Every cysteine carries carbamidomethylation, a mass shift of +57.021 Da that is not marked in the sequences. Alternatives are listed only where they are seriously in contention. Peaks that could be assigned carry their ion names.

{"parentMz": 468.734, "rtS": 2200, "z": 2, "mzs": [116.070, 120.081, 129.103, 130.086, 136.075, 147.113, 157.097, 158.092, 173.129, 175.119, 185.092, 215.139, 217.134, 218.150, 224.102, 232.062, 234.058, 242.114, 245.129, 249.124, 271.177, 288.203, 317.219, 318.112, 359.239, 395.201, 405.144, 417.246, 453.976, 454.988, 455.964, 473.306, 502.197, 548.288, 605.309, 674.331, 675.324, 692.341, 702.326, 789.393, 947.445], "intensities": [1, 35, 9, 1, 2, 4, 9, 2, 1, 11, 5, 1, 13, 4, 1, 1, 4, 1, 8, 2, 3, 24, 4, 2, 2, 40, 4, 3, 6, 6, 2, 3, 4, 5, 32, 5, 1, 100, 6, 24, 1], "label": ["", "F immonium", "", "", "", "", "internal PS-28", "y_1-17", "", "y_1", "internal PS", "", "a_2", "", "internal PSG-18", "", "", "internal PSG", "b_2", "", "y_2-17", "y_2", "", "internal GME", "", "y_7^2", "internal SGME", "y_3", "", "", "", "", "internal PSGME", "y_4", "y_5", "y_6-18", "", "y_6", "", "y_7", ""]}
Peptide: FPSGMEIR (confidence 99%)
Chemical formula: C41H65N11O12S
Share of listed intensity explained: 85%
Source protein: Pogo transposable element with KRAB domain (POGK, Q9P215)
Protein positions: 427-434
Organism: Homo sapiens

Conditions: Species: Homo sapiens. Digestion protease: trypsin. Method used for fragmentation: HCD.